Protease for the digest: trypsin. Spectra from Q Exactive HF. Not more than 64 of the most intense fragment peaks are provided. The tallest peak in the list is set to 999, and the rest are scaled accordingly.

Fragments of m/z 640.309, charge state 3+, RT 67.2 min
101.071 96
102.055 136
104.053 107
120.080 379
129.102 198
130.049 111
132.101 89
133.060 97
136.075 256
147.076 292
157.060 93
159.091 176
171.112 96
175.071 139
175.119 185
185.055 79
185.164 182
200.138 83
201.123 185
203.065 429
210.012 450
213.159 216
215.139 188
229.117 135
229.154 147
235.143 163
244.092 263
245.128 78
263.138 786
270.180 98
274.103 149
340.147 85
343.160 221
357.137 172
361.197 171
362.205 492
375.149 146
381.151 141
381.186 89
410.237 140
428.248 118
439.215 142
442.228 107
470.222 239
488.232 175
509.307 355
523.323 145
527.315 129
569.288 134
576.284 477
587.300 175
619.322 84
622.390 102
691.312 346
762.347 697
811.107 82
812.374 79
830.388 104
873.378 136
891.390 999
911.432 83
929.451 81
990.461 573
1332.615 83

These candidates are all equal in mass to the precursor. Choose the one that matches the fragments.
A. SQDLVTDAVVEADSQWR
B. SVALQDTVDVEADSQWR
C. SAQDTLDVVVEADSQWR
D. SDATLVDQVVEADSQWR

SDATLVDQVVEADSQWR, option D. Totals of matched b and y ions: 10 for A, 9 for B, 10 for C and 16 for D.

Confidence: very high
Explained peaks:
101.071,immonium Q
102.055,immonium E
159.091,immonium W
175.071,a2
175.119,y1
185.055,b2-18
185.164,internal LV-28
201.123,internal VE-28
203.065,b2
213.159,internal LV
215.139,internal TL
229.117,internal VE
244.092,internal DQ
245.128,y3^2+
274.103,b3
343.160,internal VDQ
357.137,b4-18
361.197,y2
375.149,b4
442.228,internal VDQV
470.222,b5-18
488.232,b5
569.288,b6-18
576.284,y4
587.300,b6
691.312,y5
762.347,y6
812.374,b8-18
830.388,b8
873.378,y7-18
891.390,y7
911.432,b9-18
929.451,b9
990.461,y8
1332.615,y11